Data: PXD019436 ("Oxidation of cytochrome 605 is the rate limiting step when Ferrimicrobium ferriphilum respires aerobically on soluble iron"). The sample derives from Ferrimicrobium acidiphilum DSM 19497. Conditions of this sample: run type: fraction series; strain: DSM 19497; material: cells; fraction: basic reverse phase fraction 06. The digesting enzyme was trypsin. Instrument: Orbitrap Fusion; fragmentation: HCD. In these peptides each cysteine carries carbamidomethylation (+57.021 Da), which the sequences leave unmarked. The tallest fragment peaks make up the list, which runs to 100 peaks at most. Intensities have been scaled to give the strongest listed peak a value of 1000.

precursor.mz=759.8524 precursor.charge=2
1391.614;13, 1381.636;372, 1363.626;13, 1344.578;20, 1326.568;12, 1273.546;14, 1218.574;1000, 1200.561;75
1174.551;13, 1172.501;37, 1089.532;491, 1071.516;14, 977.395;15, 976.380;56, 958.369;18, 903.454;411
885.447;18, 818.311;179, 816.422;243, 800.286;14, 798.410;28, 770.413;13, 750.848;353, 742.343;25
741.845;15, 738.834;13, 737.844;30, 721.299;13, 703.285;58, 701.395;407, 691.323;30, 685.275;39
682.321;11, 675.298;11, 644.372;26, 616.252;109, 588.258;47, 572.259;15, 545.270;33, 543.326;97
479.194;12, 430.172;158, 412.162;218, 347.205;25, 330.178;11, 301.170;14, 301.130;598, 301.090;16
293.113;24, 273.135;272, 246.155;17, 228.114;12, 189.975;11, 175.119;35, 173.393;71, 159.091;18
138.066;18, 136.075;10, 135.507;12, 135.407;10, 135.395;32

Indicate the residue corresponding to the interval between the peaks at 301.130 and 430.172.
Gap 129.042: glutamate (E), residue mass 129.043.

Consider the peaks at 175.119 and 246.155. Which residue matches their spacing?
The distance between the peaks is 71.036, which fits the residue mass of alanine (A), 71.037.

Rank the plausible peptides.
#1 HYEWSN[Deamidated]GTPVTAR	99%

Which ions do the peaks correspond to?
136.075 is imm Y | 159.091 is imm W | 175.119 is y1+ | 246.155 is y2+ | 273.135 is a2+ | 293.113 is int YE | 301.130 is b2+ | 330.178 is y3-NH3+ | 347.205 is y3+ | 412.162 is b3-H2O+ | 430.172 is b3+ | 479.194 is int YEW | 543.326 is y5+ | 545.270 is y10++ | 588.258 is a4+ | 616.252 is b4+ | 644.372 is y6+ | 682.321 is y12-H2O++ | 685.275 is b5-H2O+ | 691.323 is y12++ | 701.395 is y7+ | 703.285 is b5+ | 750.848 is parent-H2O++ | 798.410 is y8-H2O+ | 816.422 is y8+ | 818.311 is b6+ | 885.447 is y9-H2O+ | 903.454 is y9+ | 958.369 is b8-H2O+ | 976.380 is b8+ | 1071.516 is y10-H2O+ | 1089.532 is y10+ | 1172.501 is b10+ | 1200.561 is y11-H2O+ | 1218.574 is y11+ | 1273.546 is b11+ | 1326.568 is b12-H2O+ | 1344.578 is b12+ | 1363.626 is y12-H2O+ | 1381.636 is y12+